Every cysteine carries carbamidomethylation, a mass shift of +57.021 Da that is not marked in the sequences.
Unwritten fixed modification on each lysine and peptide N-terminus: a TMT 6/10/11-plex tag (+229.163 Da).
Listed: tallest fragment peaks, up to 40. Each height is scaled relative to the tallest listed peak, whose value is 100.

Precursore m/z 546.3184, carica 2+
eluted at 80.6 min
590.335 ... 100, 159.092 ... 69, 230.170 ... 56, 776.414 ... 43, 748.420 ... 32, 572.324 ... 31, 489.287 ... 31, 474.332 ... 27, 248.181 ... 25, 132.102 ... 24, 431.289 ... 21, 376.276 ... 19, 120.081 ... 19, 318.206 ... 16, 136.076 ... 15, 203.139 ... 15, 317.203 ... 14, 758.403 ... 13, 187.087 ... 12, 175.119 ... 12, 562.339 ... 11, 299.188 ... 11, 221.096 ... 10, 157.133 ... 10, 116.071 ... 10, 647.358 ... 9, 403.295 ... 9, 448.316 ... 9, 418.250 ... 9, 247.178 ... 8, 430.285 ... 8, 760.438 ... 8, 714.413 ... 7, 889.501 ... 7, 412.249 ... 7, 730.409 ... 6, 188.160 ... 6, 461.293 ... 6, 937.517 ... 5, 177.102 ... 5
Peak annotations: y1 132.102, y2 203.139, b2 418.250, b3 489.287, b4 590.335, b5 776.414, b6 889.501, b4-H2O 572.324, b5-H2O 758.403, a3 461.293, a4 562.339, a5 748.420, immonium W 159.092, whole tag 230.170
Leading candidate: TSATWLAL, firm
Mods: only the fixed ones; Elemental formula: C48[13C]4H83N10[15N]O14; Calculated monoisotopic mass: 1090.6226 Da; Mass error: -0.3 ppm; Matched intensity: 59%; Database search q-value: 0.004; From protein: Sodium/potassium-transporting ATPase subunit alpha-1 (ATP1A1, P05023); Location: 414-421; Species: Homo sapiens; Cleavage: one end was not made by the enzyme; Stretches of unproven order: T1-S2

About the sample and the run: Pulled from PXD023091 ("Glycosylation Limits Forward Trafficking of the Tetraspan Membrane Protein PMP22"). Sample species: Homo sapiens. Sample conditions: strain: HEK293; material: cell lysate; treatment: anti-myc co-immunoprecipitation (PMP22 bait); extract: anti-myc immunoprecipitate; method: TMT 6-plex, MudPIT LC-MS/MS. Digest: trypsin. The fragmentation method was HCD.